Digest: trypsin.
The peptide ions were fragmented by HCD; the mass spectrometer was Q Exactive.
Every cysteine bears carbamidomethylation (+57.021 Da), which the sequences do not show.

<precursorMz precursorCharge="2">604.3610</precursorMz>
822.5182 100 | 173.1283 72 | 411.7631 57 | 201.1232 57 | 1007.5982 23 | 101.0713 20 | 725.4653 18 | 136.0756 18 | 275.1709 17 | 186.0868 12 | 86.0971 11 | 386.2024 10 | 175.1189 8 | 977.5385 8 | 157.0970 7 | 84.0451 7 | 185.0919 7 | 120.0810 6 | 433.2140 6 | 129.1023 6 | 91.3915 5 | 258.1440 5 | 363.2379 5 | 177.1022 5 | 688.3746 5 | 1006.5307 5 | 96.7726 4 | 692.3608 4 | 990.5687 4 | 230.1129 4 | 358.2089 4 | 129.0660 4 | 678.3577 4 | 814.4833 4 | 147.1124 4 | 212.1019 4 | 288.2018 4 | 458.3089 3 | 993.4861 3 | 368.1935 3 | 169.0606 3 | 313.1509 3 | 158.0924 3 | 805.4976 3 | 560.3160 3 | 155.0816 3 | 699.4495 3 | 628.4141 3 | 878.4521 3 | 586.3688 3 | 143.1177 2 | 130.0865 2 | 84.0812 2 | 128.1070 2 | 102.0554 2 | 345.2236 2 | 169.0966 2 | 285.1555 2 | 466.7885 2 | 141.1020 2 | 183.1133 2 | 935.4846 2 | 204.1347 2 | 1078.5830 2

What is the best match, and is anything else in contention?
TVGQPPGLAVLR
Confidence in the match: 99%

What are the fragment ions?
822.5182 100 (y8) | 173.1283 72 (a2) | 411.7631 57 (y8++) | 201.1232 57 (b2) | 1007.5982 23 (y10) | 101.0713 20 (Imm-Q) | 725.4653 18 (y7) | 136.0756 18 (n/a) | 275.1709 17 (n/a) | 186.0868 12 (internal GQ) | 86.0971 11 (Imm-L/I) | 386.2024 10 (b4) | 175.1189 8 (y1) | 977.5385 8 (n/a) | 157.0970 7 (internal VG) | 84.0451 7 (Imm-Q-NH3) | 185.0919 7 (n/a) | 120.0810 6 (n/a) | 433.2140 6 (n/a) | 129.1023 6 (internal VG-CO) | 91.3915 5 (n/a) | 258.1440 5 (b3) | 363.2379 5 (y7++) | 177.1022 5 (n/a) | 688.3746 5 (n/a) | 1006.5307 5 (n/a) | 96.7726 4 (n/a) | 692.3608 4 (n/a) | 990.5687 4 (y10-NH3) | 230.1129 4 (n/a) | 358.2089 4 (a4) | 129.0660 4 (n/a) | 678.3577 4 (n/a) | 814.4833 4 (n/a) | 147.1124 4 (n/a) | 212.1019 4 (n/a) | 288.2018 4 (y2) | 458.3089 3 (y4) | 993.4861 3 (n/a) | 368.1935 3 (b4-H2O) | 169.0606 3 (n/a) | 313.1509 3 (n/a) | 158.0924 3 (y1-NH3) | 805.4976 3 (y8-NH3) | 560.3160 3 (n/a) | 155.0816 3 (internal PG) | 699.4495 3 (n/a) | 628.4141 3 (y6) | 878.4521 3 (n/a) | 586.3688 3 (n/a) | 143.1177 2 (n/a) | 130.0865 2 (n/a) | 84.0812 2 (n/a) | 128.1070 2 (n/a) | 102.0554 2 (n/a) | 345.2236 2 (n/a) | 169.0966 2 (n/a) | 285.1555 2 (internal VGQ) | 466.7885 2 (n/a) | 141.1020 2 (n/a) | 183.1133 2 (b2-H2O) | 935.4846 2 (n/a) | 204.1347 2 (n/a) | 1078.5830 2 (n/a)

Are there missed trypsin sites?
No.

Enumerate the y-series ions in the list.
y1, y2, y4, y6, y7, y8 and y10.

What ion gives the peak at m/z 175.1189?
That's y1 at m/z 175.1189, in other words the last residue (R), charge 1+.